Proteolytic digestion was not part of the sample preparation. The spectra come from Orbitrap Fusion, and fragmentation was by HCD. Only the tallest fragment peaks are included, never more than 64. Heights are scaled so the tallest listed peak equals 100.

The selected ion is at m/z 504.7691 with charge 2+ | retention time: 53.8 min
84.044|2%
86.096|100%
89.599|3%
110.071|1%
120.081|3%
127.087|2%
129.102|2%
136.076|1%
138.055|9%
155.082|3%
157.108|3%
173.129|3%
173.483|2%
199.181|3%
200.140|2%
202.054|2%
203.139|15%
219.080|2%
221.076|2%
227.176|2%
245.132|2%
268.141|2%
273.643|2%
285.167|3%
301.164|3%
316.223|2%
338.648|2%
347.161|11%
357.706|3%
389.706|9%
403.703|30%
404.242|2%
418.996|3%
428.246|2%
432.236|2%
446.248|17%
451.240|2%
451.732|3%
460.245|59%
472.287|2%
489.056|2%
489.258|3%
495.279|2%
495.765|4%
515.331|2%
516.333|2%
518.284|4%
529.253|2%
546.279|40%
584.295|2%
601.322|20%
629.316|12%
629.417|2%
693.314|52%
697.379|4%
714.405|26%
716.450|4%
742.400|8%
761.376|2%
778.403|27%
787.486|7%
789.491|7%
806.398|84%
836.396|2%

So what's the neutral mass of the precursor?
1007.524 Da; that is (m/z − 1.00728) times 2.

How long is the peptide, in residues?
It has 9 residues.

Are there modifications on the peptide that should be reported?
Yes, namely oxidation on M6.

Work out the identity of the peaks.
Imm-Q-NH3 = 84.044, Imm-L/I = 86.096, Imm-F = 120.081, internal-LL-CO = 199.181, y2 = 203.139, internal-LL = 227.176, b4^2 = 245.132, b2-NH3 = 268.141, b5^2 = 273.643, b2 = 285.167, y3 = 316.223, b6-NH3^2 = 338.648, b6^2 = 347.161, b7^2 = 403.703, a3 = 404.242, b3 = 432.236, b8-H2O^2 = 451.240, b8-NH3^2 = 451.732, b8^2 = 460.245, b4 = 489.258, parent-H2O^2 = 495.765, a5 = 518.284, b5-NH3 = 529.253, b5 = 546.279, b6-CH4SO = 629.316, b6 = 693.314, b7-CH4SO = 742.400, a7 = 778.403, b7 = 806.398

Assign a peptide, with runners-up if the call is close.
RQFGGM(+15.99)LLA (very strong)

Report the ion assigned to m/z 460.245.
m/z 460.245 is identified as b8^2, representing the first 8 residues (RQFGGMLL), charge 2+.